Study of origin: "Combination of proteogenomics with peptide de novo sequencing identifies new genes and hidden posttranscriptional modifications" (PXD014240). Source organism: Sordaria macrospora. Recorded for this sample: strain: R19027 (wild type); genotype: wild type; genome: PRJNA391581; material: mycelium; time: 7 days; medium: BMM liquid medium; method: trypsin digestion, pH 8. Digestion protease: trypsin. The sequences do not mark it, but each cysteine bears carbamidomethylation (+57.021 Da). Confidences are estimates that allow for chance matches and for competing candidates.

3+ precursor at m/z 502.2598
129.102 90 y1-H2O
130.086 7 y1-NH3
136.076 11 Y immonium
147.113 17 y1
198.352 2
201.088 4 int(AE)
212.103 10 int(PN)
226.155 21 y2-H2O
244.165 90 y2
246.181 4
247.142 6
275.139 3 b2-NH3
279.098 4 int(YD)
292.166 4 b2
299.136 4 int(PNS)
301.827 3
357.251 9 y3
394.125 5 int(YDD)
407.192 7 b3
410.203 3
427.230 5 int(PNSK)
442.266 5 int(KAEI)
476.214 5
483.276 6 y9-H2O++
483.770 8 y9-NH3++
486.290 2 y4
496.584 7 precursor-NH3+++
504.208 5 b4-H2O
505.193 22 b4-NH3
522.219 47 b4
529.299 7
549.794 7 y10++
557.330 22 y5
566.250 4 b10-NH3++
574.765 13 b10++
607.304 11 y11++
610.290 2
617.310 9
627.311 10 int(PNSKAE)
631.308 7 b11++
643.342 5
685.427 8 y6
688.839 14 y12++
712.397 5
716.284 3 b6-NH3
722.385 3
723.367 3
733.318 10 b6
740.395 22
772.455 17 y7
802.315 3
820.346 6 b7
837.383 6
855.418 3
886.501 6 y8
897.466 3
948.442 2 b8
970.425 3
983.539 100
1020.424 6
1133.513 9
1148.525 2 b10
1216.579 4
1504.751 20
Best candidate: KYDDPNSKAEIPK - very high, 99%
Mods: none
Elemental formula: C66H105N17O23
Monoisotopic mass: 1503.7569 Da
Matched intensity: 69%
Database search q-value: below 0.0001
From protein: Phosphatidylserine decarboxylase proenzyme 2 (PSD2, A0A8S9A5E1)
Species: Sordaria macrospora
Observed mass: 1503.758 Da
Order not fixed by the main ion series: none